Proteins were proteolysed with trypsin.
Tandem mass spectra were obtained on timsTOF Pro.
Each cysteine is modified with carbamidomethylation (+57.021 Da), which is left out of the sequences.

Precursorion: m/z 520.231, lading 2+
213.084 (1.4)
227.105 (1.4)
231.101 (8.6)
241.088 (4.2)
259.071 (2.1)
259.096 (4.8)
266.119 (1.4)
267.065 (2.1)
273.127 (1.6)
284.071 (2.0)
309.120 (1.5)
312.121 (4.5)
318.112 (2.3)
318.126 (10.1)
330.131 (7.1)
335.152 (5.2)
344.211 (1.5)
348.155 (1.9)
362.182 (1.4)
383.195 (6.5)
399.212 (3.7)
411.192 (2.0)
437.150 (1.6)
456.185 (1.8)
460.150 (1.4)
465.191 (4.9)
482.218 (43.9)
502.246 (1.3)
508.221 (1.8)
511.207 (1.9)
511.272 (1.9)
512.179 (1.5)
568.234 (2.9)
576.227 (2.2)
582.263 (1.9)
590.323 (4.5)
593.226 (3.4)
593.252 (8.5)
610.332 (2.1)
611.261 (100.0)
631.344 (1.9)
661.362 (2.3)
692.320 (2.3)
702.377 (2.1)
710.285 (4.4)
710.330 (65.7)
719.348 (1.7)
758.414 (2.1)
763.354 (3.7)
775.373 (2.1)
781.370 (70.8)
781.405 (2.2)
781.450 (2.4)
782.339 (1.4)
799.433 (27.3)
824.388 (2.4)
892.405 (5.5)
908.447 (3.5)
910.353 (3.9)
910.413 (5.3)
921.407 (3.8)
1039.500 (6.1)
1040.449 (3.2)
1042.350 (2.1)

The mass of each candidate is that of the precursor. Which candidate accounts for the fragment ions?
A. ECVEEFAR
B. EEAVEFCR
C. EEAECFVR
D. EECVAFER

Which one? B, EEAVEFCR.

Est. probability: 99%
Peak labels: 611.261 (y4); 781.370 (y6); 710.330 (y5); 482.218 (y3); 318.126 (y2-NH3); 231.101 (a2); 593.252 (y4-H2O); 330.131 (b3); 892.405 (y7-H2O); 910.413 (y7); 335.152 (y2); 465.191 (y3-NH3); 259.096 (b2); 312.121 (b3-H2O); 763.354 (y6-H2O); 692.320 (y5-H2O); 411.192 (b4-H2O); 437.150 (int(EFC))